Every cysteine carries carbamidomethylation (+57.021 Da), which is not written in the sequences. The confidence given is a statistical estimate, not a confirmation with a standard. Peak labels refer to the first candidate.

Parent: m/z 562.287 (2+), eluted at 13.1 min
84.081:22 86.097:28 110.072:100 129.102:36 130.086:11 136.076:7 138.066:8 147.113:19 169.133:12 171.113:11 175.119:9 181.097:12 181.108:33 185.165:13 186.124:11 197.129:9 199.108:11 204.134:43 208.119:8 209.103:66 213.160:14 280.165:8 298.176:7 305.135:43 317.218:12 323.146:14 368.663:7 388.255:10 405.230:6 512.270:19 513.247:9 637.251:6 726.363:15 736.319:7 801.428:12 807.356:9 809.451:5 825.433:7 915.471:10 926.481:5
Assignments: 110.072 (imm H); 209.103 (b2); 305.135 (b3-H2O); 204.134 (y2); 129.102 (y1-H2O); 181.108 (a2); 86.097 (imm L/I); 84.081 (imm K-NH3); 147.113 (y1); 323.146 (b3); 801.428 (y8); 317.218 (y3); 171.113 (int. VA); 130.086 (y1-NH3); 186.124 (y2-H2O); 388.255 (y4); 915.471 (y9); 807.356 (b8); 368.663 (b7^2); 736.319 (b7); 637.251 (b6)
Proposed sequence: HANPCGVALGK
Probability correct: 99%
Mods: only the fixed ones
Elemental formula: C47H78N16O14S
Intensity explained: 73%
Bonds covered: 7 of 10
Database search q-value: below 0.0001
Protein's organism: Aliivibrio salmonicida
Precursor neutral mass: 1122.559 Da

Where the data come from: The specimen is from Aliivibrio salmonicida LFI1238. Sample conditions: strain: LFI1238; medium: minimal medium with 1% beta-chitin as sole carbon source; time: mid-exponential phase. Proteolytic enzyme: trypsin. Which instrument and fragmentation? Q Exactive and HCD.